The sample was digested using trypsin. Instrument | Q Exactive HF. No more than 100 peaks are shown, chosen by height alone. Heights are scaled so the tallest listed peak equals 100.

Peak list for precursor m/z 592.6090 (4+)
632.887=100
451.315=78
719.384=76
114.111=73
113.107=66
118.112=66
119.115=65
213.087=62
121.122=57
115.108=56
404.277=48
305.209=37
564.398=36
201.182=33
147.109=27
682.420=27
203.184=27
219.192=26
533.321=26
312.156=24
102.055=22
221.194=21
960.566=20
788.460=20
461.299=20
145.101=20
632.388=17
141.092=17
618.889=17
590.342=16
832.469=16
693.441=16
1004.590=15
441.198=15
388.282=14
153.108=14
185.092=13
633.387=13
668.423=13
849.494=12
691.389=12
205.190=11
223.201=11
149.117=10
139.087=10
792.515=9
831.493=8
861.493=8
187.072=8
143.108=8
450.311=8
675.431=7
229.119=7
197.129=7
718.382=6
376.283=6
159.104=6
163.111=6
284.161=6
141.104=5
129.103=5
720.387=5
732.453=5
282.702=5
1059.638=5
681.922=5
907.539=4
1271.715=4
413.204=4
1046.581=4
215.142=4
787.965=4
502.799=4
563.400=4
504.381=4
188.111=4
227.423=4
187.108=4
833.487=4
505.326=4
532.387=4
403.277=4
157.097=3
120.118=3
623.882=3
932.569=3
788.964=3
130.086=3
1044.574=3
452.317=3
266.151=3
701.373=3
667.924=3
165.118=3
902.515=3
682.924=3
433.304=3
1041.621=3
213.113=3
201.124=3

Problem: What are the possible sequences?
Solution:
1) [+304.2054]-VEGEIK[+304.2054]VPDVELK[+304.2054] (very strong, 99%)

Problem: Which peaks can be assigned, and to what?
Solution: Imm-E = 102.06, reporter = 113.11, reporter = 114.11, reporter = 115.11, reporter = 118.11, reporter = 119.12, reporter = 120.12, reporter = 121.12, int PD-CO = 185.09, int EG = 187.07, int VP = 197.13, int VE-CO = 201.12, int PD = 213.09, int VE = 229.12, y2++ = 282.70, intact tag = 305.21, int VPD = 312.16, a1+ = 376.28, b1+ = 404.28, y1-H2O+ = 433.30, int PDVE = 441.20, y1+ = 451.32, y1+ iso1 = 452.32, y6++ = 502.80, a2+ = 505.33, b2+ = 533.32, y2+ = 564.40, b3+ = 590.34, b6-H2O++ = 623.88, b6++ = 632.89, b6++ iso1 = 633.39, y3-H2O+ = 675.43, b7++ = 682.42, b7++ iso1 = 682.92, a4+ = 691.39, y3+ = 693.44, b4-H2O+ = 701.37, b4+ = 719.38, b4+ iso1 = 720.39, int GEIK[+304.2054] = 732.45, b9++ = 788.46, b9++ iso1 = 788.96, y4+ = 792.52, b5+ = 832.47, b11++ = 902.52, y5+ = 907.54, y6+ = 1004.59